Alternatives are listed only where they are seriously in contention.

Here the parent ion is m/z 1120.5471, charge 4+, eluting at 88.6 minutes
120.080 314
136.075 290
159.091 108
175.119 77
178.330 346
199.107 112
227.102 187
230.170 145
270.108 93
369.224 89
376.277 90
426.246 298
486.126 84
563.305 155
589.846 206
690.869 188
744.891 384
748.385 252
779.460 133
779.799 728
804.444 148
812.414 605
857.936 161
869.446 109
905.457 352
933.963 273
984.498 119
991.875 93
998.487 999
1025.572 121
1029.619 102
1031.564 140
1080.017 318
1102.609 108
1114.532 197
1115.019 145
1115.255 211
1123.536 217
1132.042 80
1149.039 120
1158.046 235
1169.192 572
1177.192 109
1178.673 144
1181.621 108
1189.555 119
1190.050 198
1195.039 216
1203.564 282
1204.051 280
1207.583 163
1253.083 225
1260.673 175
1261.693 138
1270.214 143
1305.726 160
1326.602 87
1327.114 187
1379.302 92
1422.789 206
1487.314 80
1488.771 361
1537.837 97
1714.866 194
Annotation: 175.12 y1 | 369.22 y3 | 426.25 y4 | 563.31 y5 | 804.44 y7 | 1031.56 y9 | 1102.61 y10 | 1260.67 y12 | 1488.77 y14 | 744.89 y14 2+ | 1714.87 y16 | 857.94 y16 2+ | 1178.67 b6 | 589.85 b6 2+ | 690.87 b8 2+ | 748.39 b9 2+ | 812.41 b10 2+ | 905.46 b11 2+ | 933.96 b12 2+ | 998.49 b13 2+ | 1080.02 b14 2+ | 1123.54 b15 2+ | 1203.56 b16 2+ | 1253.08 b17 2+ | 1326.60 b18 2+ | 1327.11 y24-NH3 2+ | 1114.53 b15-H2O 2+ | 1115.02 b15-NH3 2+ | 1195.04 b16-NH3 2+ | 199.11 int PE-CO | 227.10 int PE | 120.08 immonium F | 136.08 immonium Y | 159.09 immonium W | 230.17 cleaved tag
Hits:
1. (tmt)-TEFK(tmt)VDSDDQWGEYSC(cam)VFLPEPMGTANIQLHGPPR | very high, 99%
PTMs: a TMT 6/10/11-plex tag on the N-terminus, a TMT 6/10/11-plex tag on K4 and carbamidomethylation on C16
Formula: C194[13C]8H302N48[15N]2O61S2
Explained intensity: 62%
Backbone bonds with an ion: 22 of 34
From protein: Basigin (BSG, P35613)
Protein positions: 188-222
Taxon: Homo sapiens
Measured neutral mass: 4478.159 Da
Order not shown by the fragments: T1-D6, S7-D8, P20-E21, P22-M23, G24-T25, N27-I28, Q29-L30

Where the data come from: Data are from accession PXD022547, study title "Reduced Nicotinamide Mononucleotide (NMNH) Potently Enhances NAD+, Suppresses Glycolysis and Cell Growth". The sample under study is from Homo sapiens. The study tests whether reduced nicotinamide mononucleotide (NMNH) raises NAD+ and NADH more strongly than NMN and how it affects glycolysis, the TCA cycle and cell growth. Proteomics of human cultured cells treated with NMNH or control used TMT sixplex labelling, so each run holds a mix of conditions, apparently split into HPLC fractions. The sample: material: cultured cells. enzyme=trypsin. The instrument was Orbitrap Fusion Lumos, and the fragmentation method was HCD.